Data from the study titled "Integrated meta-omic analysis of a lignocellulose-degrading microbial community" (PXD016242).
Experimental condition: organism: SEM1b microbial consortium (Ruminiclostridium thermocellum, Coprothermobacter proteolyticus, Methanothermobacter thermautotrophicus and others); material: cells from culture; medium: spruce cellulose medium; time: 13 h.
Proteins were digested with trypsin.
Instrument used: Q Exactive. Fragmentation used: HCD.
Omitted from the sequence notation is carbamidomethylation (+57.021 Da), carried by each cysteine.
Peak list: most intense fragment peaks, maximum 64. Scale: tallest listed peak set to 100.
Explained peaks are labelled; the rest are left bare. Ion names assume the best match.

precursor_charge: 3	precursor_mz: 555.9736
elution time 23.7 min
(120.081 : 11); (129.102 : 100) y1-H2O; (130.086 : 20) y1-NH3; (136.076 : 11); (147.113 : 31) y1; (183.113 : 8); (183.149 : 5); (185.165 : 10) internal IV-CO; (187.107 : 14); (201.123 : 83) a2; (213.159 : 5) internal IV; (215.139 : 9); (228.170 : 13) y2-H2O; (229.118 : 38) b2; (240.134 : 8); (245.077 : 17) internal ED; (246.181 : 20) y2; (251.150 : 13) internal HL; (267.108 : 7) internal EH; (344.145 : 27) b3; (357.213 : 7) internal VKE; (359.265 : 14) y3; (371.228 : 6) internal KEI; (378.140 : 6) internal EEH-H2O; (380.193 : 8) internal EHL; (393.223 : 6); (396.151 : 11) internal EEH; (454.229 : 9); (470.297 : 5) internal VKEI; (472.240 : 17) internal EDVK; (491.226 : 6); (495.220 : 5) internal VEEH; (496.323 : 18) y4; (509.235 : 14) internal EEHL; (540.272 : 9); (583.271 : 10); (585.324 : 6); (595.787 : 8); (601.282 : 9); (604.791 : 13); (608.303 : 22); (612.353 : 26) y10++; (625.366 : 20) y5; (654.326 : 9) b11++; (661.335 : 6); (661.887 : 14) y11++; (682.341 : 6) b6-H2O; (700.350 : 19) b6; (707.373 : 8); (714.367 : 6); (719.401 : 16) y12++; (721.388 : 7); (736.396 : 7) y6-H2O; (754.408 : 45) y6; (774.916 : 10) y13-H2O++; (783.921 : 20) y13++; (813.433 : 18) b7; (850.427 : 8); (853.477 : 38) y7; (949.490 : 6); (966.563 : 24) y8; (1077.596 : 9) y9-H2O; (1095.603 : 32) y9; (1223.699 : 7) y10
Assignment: VEDVKEIVEEHLVK, probability 99%
Modifications: none | Calculated monoisotopic mass: 1664.8985 Da | Error: +0.3 ppm | Matched intensity: 80% | Backbone bonds with an ion: 13 of 13 | Species: Acetivibrio thermocellus | Precursor neutral mass: 1664.899 Da